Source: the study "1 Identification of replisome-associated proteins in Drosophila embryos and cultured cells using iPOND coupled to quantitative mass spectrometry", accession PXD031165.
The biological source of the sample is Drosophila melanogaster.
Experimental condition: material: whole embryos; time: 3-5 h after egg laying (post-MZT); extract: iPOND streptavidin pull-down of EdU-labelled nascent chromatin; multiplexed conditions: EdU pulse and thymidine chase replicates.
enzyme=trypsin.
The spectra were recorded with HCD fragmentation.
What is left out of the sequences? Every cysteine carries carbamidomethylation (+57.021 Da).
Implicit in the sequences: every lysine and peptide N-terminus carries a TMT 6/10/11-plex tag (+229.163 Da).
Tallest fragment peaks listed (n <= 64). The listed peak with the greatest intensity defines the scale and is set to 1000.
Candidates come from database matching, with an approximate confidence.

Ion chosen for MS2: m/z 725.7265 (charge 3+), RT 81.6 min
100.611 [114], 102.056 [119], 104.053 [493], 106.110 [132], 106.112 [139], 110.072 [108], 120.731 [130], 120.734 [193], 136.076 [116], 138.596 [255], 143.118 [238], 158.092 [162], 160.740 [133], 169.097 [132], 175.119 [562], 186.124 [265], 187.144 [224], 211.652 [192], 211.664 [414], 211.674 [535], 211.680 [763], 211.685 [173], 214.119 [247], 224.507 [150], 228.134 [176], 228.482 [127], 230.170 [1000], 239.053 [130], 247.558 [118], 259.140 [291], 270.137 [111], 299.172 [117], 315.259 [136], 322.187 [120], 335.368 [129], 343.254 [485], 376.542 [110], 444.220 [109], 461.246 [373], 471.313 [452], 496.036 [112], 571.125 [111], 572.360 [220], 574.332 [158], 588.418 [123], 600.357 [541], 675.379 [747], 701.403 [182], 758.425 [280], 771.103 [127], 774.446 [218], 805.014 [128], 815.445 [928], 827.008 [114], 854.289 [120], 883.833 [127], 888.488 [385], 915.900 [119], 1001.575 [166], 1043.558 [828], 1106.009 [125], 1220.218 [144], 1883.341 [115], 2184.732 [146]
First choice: LQETGGIDMINVTIGQTR
Confidence: 99%
Theoretical neutral mass: 2174.1568 Da | Error: +0.4 ppm | Bonds covered: 14 of 17 | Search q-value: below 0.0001 | Protein: Guanylate kinase-associated protein mars (mars, Q7K3L1) | Order not fixed by the main ion series: I7-D8, G15-T17
Identified fragments:
100.611 [114] (none), 102.056 [119] (immonium E), 104.053 [493] (immonium M), 106.110 [132] (none), 106.112 [139] (none), 110.072 [108] (none), 120.731 [130] (none), 120.734 [193] (none), 136.076 [116] (none), 138.596 [255] (none), 143.118 [238] (none), 158.092 [162] (y1-17), 160.740 [133] (none), 169.097 [132] (none), 175.119 [562] (y1), 186.124 [265] (NV-28 internal), 187.144 [224] (none), 211.652 [192] (none), 211.664 [414] (none), 211.674 [535] (none), 211.680 [763] (none), 211.685 [173] (none), 214.119 [247] (NV internal), 224.507 [150] (none), 228.134 [176] (IN internal), 228.482 [127] (none), 230.170 [1000] (intact tag), 239.053 [130] (none), 247.558 [118] (none), 259.140 [291] (y2-17), 270.137 [111] (none), 299.172 [117] (IGQ internal), 315.259 [136] (a1), 322.187 [120] (none), 335.368 [129] (none), 343.254 [485] (b1), 376.542 [110] (none), 444.220 [109] (y4-17), 461.246 [373] (y4), 471.313 [452] (b2), 496.036 [112] (none), 571.125 [111] (none), 572.360 [220] (a3), 574.332 [158] (y5), 588.418 [123] (none), 600.357 [541] (b3), 675.379 [747] (y6), 701.403 [182] (b4), 758.425 [280] (b5), 771.103 [127] (none), 774.446 [218] (y7), 805.014 [128] (none), 815.445 [928] (b6), 827.008 [114] (none), 854.289 [120] (none), 883.833 [127] (none), 888.488 [385] (y8), 915.900 [119] (none), 1001.575 [166] (y9), 1043.558 [828] (b8), 1106.009 [125] (none), 1220.218 [144] (none), 1883.341 [115] (none), 2184.732 [146] (none)